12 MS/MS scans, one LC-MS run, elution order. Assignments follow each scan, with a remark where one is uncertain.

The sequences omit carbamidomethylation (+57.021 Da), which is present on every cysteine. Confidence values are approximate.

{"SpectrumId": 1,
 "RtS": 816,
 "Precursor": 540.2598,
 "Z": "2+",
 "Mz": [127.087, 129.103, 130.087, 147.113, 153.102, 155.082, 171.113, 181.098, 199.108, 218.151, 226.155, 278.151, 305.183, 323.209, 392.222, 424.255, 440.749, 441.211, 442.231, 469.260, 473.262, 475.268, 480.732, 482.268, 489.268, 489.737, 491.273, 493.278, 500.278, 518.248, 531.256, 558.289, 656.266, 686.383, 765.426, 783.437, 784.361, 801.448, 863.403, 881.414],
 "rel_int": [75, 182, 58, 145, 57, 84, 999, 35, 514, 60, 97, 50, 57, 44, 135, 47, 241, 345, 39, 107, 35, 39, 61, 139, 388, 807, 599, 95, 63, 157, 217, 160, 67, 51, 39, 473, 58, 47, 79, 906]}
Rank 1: TPPKS[Phospho]PSSAK (prob. 0.95)
PTMs: phosphorylation on S5
Monoisotopic mass: 1078.5060 Da
Error: -0.9 ppm
Cleavages seen: 8 of 9
Protein's organism: Homo sapiens
Fragment matches: 147.113 [y1]; 218.151 [y2]; 305.183 [y3]; 489.268 [y5]; 656.266 [y6]; 784.361 [y7]; 881.414 [y8]; 441.211 [y8^2+]; 489.737 [y9^2+]; 199.108 [b2]; 424.255 [b4]; 129.103 [y1-18]; 130.087 [y1-17]; 558.289 [y6-98]; 686.383 [y7-98]; 783.437 [y8-98]; 863.403 [y8-18]; 392.222 [y8-98^2+]; 440.749 [y9-98^2+]; 480.732 [y9-18^2+]; 181.098 [b2-18]; 278.151 [b3-18]; 493.278 [b5-98]; 171.113 [a2]; 491.273 [p-98^2+]; 531.256 [p-18^2+]; 226.155 [PK internal]; 323.209 [PPK internal]

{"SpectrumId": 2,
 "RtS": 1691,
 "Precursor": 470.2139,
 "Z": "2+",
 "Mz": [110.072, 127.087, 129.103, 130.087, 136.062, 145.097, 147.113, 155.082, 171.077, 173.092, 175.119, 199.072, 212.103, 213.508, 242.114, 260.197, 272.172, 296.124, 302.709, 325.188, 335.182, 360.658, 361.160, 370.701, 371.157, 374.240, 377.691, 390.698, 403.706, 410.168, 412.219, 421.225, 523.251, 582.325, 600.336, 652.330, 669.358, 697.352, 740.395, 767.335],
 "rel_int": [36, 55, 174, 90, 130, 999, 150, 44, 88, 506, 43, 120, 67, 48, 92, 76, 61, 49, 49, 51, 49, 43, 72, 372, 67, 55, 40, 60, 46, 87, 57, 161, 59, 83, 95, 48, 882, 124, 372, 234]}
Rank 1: TAS[Phospho]EPNLK (prob. 0.99)
PTMs: phosphorylation on S3
Monoisotopic mass: 938.4110 Da
Error: +2.4 ppm
Cleavages seen: 5 of 7
Fragment matches: 147.113 [y1]; 260.197 [y2]; 374.240 [y3]; 600.336 [y5]; 767.335 [y6]; 173.092 [b2]; 129.103 [y1-18]; 130.087 [y1-17]; 582.325 [y5-18]; 669.358 [y6-98]; 335.182 [y6-98^2+]; 740.395 [y7-98]; 370.701 [y7-98^2+]; 155.082 [b2-18]; 242.114 [b3-98]; 371.157 [b4-98]; 145.097 [a2]; 421.225 [p-98^2+]; 212.103 [PN internal]; 325.188 [PNL internal]

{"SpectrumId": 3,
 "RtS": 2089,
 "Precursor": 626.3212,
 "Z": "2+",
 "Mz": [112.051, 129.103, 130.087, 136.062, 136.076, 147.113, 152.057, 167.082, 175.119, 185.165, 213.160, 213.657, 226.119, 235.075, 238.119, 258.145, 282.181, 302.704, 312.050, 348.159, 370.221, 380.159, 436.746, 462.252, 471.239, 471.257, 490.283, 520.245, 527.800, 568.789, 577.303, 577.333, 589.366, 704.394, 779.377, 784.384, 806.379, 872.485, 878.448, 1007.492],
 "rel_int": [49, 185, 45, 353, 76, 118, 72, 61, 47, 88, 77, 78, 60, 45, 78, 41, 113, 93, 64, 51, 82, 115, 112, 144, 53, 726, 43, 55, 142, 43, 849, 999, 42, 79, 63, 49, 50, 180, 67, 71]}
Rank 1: VLS[Phospho]PADKTNVK (prob. 0.99)
PTMs: phosphorylation on S3
Monoisotopic mass: 1250.6272 Da
Error: +0.5 ppm
Cleavages seen: 5 of 10
Protein's organism: Homo sapiens
Fragment matches: 147.113 [y1]; 589.366 [y5]; 704.394 [y6]; 872.485 [y8]; 436.746 [y8^2+]; 520.245 [y9^2+]; 213.160 [b2]; 380.159 [b3]; 129.103 [y1-18]; 130.087 [y1-17]; 471.257 [y9-98^2+]; 527.800 [y10-98^2+]; 282.181 [b3-98]; 185.165 [a2]; 577.333 [p-98^2+]

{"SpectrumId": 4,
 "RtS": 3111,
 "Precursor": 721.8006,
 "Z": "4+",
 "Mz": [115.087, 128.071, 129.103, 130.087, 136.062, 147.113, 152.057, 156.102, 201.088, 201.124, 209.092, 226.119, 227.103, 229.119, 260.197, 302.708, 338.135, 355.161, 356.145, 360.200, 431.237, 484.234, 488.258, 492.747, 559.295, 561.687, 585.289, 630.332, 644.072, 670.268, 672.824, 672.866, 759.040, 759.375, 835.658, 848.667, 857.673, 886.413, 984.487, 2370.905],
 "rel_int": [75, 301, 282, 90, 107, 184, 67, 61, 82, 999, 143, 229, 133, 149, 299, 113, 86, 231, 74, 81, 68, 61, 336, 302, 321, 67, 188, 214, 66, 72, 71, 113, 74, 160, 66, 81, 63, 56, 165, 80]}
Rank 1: [Acetyl]-TTESGSDSES[Phospho]KPDQEAEPQEAAGAQGR (prob. 0.20); [Acetyl]-TT[Phospho]ESGSDSESKPDQEAEPQEAAGAQGR (prob. 0.15); [Acetyl]-TTESGSDS[Phospho]ESKPDQEAEPQEAAGAQGR (prob. 0.15); [Acetyl]-T[Phospho]TESGSDSESKPDQEAEPQEAAGAQGR (prob. 0.15); other (prob. 0.35)
These differ only in where the modification sits.
Fragment matches (best match): 360.200 [y3]; 431.237 [y4]; 488.258 [y5]; 559.295 [y6]; 630.332 [y7]; 759.375 [y8]; 984.487 [y10]; 492.747 [y10^2+]; 484.234 [y10-17^2+]; 227.103 [b2-18]; 356.145 [b3-18]; 355.161 [EPQ internal]; 670.268 [PDQEAE internal]

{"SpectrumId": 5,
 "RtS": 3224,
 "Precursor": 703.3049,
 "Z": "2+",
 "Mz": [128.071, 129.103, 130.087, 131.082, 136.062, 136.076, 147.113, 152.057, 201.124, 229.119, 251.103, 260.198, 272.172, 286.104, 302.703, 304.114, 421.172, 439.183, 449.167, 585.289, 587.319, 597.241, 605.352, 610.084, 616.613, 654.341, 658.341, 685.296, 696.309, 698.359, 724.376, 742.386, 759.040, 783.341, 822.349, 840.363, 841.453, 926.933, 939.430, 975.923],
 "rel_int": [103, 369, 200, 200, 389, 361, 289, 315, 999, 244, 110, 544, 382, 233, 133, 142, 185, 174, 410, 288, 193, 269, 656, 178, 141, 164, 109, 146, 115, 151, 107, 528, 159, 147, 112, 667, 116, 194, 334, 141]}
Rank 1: ESSYVGSVGTS[Phospho]PR (prob. 0.95)
PTMs: phosphorylation on S11
Monoisotopic mass: 1404.5922 Da
Error: +2.1 ppm
Cleavages seen: 7 of 12
Protein's organism: Homo sapiens
Fragment matches: 272.172 [y2]; 597.241 [y5]; 696.309 [y6]; 783.341 [y7]; 840.363 [y8]; 939.430 [y9]; 304.114 [b3]; 742.386 [y8-98]; 822.349 [y8-18]; 841.453 [y9-98]; 286.104 [b3-18]; 449.167 [b4-18]; 136.076 [Y immonium]

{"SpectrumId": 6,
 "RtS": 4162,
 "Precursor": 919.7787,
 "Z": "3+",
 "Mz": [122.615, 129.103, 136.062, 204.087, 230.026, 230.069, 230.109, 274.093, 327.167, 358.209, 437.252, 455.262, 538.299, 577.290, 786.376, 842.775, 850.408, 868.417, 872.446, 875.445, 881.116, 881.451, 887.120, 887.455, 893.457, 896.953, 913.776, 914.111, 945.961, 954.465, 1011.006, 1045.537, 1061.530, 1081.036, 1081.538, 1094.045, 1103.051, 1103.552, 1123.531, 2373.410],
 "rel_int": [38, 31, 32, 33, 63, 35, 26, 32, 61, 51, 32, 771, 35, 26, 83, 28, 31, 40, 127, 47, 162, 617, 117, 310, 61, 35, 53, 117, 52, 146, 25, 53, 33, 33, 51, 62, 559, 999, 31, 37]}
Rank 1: DGIARPEEGRPVVSGTGNDITT[Phospho]PPNK (prob. 0.90)
PTMs: phosphorylation on T22
Monoisotopic mass: 2756.3131 Da
Error: +0.4 ppm
Cleavages seen: 8 of 25
Protein's organism: Homo sapiens
Fragment matches: 358.209 [y3]; 455.262 [y4]; 850.408 [y7]; 868.417 [b8]; 1081.538 [b10]; 896.953 [b18^2+]; 954.465 [b19^2+]; 1011.006 [b20^2+]; 1061.530 [b21^2+]; 129.103 [y1-18]; 437.252 [y4-18]; 538.299 [y5-98]; 1103.051 [b22-98^2+]; 887.120 [p-98^3+]; 913.776 [p-18^3+]; 914.111 [p-17^3+]; 887.455 [p-98^3+ 13C]; 1103.552 [b22-98^2+ 13C]

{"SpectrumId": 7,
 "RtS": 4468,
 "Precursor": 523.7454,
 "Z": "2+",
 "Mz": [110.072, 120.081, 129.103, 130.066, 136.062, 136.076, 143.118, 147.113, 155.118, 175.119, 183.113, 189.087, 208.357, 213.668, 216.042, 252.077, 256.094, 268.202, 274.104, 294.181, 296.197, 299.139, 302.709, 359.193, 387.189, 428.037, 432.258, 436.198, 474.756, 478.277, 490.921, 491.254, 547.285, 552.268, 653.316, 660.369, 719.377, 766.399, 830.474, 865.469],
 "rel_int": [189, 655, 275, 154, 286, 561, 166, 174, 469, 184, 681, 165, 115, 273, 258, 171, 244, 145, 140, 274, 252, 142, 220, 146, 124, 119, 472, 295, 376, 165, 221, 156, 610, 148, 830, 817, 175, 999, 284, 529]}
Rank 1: T[Phospho]VITEEFK (prob. 0.99)
PTMs: phosphorylation on T1
Monoisotopic mass: 1045.4733 Da
Error: +2.8 ppm
Cleavages seen: 6 of 7
Protein's organism: Homo sapiens
Fragment matches: 147.113 [y1]; 294.181 [y2]; 552.268 [y4]; 653.316 [y5]; 766.399 [y6]; 865.469 [y7]; 129.103 [y1-18]; 183.113 [b2-98]; 296.197 [b3-98]; 474.756 [p-98^2+]; 120.081 [F immonium]

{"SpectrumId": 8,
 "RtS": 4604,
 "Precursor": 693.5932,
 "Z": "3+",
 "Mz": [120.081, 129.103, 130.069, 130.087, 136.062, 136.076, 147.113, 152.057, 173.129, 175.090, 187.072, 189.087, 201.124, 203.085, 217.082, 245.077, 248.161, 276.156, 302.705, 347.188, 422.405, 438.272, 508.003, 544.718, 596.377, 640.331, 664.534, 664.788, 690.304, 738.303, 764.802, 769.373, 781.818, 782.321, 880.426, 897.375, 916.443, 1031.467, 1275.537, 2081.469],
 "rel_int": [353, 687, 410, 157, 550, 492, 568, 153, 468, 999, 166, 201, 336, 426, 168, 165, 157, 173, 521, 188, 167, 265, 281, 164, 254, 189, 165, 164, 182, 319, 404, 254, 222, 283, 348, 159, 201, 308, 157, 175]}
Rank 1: MADTSS[Phospho]MDEDFESDYKK (prob. 0.90); MADTS[Phospho]SMDEDFESDYKK (prob. 0.05)
These differ only in where the modification sits.
PTMs: phosphorylation on S6
Monoisotopic mass: 2077.7534 Da
Error: +2.1 ppm
Cleavages seen: 8 of 16
Protein's organism: Homo sapiens
Fragment matches (best match): 147.113 [y1]; 438.272 [y3]; 640.331 [y5]; 769.373 [y6]; 916.443 [y7]; 1031.467 [y8]; 1275.537 [y10]; 203.085 [b2]; 129.103 [y1-18]; 130.087 [y1-17]; 738.303 [y12-98^2+]; 781.818 [y13-98^2+]; 175.090 [a2]; 187.072 [AD internal]; 189.087 [TS internal]; 217.082 [DT internal]; 245.077 [DE internal]; 120.081 [F immonium]; 136.076 [Y immonium]; 782.321 [y13-98^2+ 13C]

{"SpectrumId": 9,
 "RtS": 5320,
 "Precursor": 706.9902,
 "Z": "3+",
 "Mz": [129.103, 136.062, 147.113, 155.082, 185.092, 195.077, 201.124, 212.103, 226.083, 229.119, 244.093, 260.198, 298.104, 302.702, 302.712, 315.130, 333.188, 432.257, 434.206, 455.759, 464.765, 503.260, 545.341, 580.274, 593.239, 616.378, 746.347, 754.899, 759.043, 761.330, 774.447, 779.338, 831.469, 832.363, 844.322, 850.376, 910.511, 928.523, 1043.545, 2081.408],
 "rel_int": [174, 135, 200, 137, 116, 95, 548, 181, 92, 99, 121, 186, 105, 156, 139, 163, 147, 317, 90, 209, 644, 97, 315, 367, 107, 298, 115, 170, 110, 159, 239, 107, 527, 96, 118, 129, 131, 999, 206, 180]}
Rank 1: EMSPS[Phospho]PPAAQDPGGTALVSAR (prob. 0.60); EMS[Phospho]PSPPAAQDPGGTALVSAR (prob. 0.40)
These differ only in where the modification sits.
Protein's organism: Homo sapiens
Fragment matches (best match): 333.188 [y3]; 432.257 [y4]; 545.341 [y5]; 616.378 [y6]; 774.447 [y8]; 831.469 [y9]; 928.523 [y10]; 464.765 [y10^2+]; 1043.545 [y11]; 910.511 [y10-18]; 455.759 [y10-18^2+]; 779.338 [b8-98]; 850.376 [b9-98]; 155.082 [PG internal]; 185.092 [SP internal]; 212.103 [PGG internal]; 244.093 [QD internal]; 315.130 [AQD internal]; 580.274 [PPAAQD internal]

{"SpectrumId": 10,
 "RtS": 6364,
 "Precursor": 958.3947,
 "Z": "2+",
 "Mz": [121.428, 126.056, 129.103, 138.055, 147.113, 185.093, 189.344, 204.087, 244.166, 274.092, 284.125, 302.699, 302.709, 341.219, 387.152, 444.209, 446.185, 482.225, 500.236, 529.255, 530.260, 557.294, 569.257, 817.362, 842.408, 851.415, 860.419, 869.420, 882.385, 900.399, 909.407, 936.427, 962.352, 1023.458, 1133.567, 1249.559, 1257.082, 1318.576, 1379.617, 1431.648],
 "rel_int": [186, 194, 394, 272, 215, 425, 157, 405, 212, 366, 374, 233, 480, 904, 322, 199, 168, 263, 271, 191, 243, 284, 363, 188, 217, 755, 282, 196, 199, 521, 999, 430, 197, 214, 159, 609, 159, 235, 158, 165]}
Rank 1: SPSDLS[Phospho]PESPMLSS[Phospho]PPK (prob. 0.80); SPSDLS[Phospho]PESPMLS[Phospho]SPPK (prob. 0.20)
These differ only in where the modification sits.
Protein's organism: Homo sapiens
Fragment matches (best match): 147.113 [y1]; 244.166 [y2]; 341.219 [y3]; 936.427 [y8]; 1023.458 [y9]; 1249.559 [y11]; 185.093 [b2]; 387.152 [b4]; 500.236 [b5]; 129.103 [y1-18]; 1318.576 [y12-98]; 817.362 [y15-98^2+]; 482.225 [b5-18]; 569.257 [b6-98]; 882.385 [b9-98]; 962.352 [b9-18]; 909.407 [p-98^2+]

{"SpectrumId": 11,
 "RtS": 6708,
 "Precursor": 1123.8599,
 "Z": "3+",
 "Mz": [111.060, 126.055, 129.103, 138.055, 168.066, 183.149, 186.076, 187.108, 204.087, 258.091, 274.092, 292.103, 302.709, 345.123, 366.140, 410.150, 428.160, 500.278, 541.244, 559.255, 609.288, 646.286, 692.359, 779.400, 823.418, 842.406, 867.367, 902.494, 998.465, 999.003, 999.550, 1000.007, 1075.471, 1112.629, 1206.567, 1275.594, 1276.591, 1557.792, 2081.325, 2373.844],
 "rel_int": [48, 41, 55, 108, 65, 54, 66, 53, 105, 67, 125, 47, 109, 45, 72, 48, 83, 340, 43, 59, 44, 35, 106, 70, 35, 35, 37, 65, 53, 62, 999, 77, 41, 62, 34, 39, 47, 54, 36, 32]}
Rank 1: ISPCSTLTSSTAS[Phospho]PPASSPCSTLPPISTNATAK (prob. 0.75); other (prob. 0.25)
Fragment matches: 692.359 [y7]; 902.494 [y9]; 999.550 [y10]; 500.278 [y10^2+]; 1112.629 [y11]; 1557.792 [y15]; 779.400 [y15^2+]; 999.003 [y20^2+]; 646.286 [b6]; 1206.567 [b12]; 129.103 [y1-18]; 187.108 [y4-17^2+]; 842.406 [b8-18]; 1275.594 [b13-98]; 258.091 [PC internal]; 345.123 [SPC internal]; 559.255 [PCSTL internal]; 1276.591 [b13-98 13C]

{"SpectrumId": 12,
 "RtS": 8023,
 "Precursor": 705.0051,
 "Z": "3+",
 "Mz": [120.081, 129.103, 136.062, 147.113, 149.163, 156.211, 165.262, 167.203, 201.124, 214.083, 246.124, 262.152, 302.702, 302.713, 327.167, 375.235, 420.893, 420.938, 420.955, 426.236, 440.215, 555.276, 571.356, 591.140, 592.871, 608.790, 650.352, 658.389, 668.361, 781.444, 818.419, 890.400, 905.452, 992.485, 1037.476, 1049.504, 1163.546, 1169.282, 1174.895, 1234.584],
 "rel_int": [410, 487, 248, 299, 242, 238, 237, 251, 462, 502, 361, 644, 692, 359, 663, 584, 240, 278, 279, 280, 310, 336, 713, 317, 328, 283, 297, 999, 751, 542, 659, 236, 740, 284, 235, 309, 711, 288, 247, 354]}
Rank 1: SGS[Phospho]IVELIAGGGSSCSPVLSR (prob. 0.50); S[Phospho]GSIVELIAGGGSSCSPVLSR (prob. 0.50)
These differ only in where the modification sits.
Protein's organism: Homo sapiens
Fragment matches (best match): 262.152 [y2]; 375.235 [y3]; 571.356 [y5]; 658.389 [y6]; 818.419 [y7]; 905.452 [y8]; 992.485 [y9]; 1049.504 [y10]; 1163.546 [y12]; 1234.584 [y13]; 608.790 [y13-18^2+]; 214.083 [b3-98]; 327.167 [b4-98]; 426.236 [b5-98]; 555.276 [b6-98]; 668.361 [b7-98]; 781.444 [b8-98]; 201.124 [LS internal]

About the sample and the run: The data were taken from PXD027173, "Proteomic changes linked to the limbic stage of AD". Sample organism: Homo sapiens. Postmortem brain regions affected in the limbic stage of Alzheimer's disease (Braak III-IV) were compared with control brains by global proteomics, acetylation stoichiometry and phosphoproteomics. The regions are total hippocampus, CA1, entorhinal cortex and perirhinal cortex. Only 7 runs are deposited here, all from Alzheimer's disease tissue, mostly phosphoproteome runs. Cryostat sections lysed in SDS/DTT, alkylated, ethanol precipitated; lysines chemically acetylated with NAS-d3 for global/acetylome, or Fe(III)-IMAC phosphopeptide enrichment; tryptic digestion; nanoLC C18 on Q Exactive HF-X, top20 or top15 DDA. The protein sample was treated with trypsin for digestion. Fragment ions were generated by HCD.